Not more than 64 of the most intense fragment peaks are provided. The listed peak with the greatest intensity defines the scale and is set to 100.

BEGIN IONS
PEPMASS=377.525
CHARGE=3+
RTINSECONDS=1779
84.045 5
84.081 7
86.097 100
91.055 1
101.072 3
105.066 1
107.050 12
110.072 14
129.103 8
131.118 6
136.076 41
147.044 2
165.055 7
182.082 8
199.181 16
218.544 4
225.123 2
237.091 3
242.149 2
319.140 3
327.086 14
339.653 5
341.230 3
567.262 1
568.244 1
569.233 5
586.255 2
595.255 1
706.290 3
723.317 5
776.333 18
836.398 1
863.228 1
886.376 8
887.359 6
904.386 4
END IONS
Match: IIQGERDHY (99%)
Elemental formula: C49H75N15O16 | Source protein: Complement decay-accelerating factor (CD55, P08174) | Residues: 235-243 | Order taken from the database: G4-D7
Fragment matches: imm. E-18 at 84.045, imm. L/I at 86.097, imm. Q at 101.072, imm. H at 110.072, imm. Y at 136.076, y1 at 182.082, a2 at 199.181, int(IQ) at 242.149, y2 at 319.140, y6 at 776.333, y7-18 at 886.376, y7-17 at 887.359, y7 at 904.386

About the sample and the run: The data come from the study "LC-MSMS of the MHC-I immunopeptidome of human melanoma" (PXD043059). The sample was taken from Homo sapiens. Sample conditions: extract: MHC class I immunoprecipitated peptides. No enzymatic digestion preceded the measurement of these peptides. MS used: orbitrap.